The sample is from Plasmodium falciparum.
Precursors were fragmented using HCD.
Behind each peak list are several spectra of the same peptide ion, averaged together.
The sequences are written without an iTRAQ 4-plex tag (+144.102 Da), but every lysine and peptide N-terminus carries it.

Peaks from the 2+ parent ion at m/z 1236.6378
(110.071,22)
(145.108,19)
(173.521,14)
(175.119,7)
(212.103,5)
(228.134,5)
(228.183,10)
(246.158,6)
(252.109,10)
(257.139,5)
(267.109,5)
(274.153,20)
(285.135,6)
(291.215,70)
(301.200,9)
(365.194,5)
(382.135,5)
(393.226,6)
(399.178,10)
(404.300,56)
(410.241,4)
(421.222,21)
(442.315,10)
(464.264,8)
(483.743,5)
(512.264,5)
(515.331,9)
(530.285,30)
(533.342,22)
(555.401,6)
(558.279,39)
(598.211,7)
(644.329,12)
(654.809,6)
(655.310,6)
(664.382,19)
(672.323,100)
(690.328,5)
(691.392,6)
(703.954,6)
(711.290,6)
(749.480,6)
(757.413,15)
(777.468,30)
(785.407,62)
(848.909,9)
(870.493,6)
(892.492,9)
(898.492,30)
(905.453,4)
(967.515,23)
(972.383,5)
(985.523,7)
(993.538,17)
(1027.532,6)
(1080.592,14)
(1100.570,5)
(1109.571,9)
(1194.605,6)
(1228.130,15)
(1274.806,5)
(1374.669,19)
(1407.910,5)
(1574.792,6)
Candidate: EFHNILSIHEDTDLMELK
Posterior probability: 0.99
Mods: only the fixed ones
Elemental formula: C104[13C]6H174N26[15N]2O34S
Monoisotopic mass: 2471.2610 Da
Matched intensity: 81%
Bond coverage: 15 of 17
Ions assigned: 110.071 immonium H | 145.108 whole tag | 228.134 int(NI) | 246.158 a1 | 252.109 int(HN) | 257.139 int(FH-28) | 267.109 int(HE) | 274.153 b1 | 285.135 int(FH) | 291.215 y1 | 365.194 int(HNI) | 382.135 int(HED) | 393.226 a2 | 399.178 int(FHN) | 404.300 y2 | 421.222 b2 | 512.264 int(FHNI) | 515.331 y3-18 | 530.285 a3 | 533.342 y3 | 558.279 b3 | 644.329 a4 | 664.382 y4 | 672.323 b4 | 757.413 a5 | 777.468 y5 | 785.407 b5 | 870.493 a6 | 892.492 y6 | 898.492 b6 | 967.515 b7-18 | 985.523 b7 | 993.538 y7 | 1080.592 b8-18 | 1228.130 p-17^2+ | 1374.669 y10 | 1574.792 y12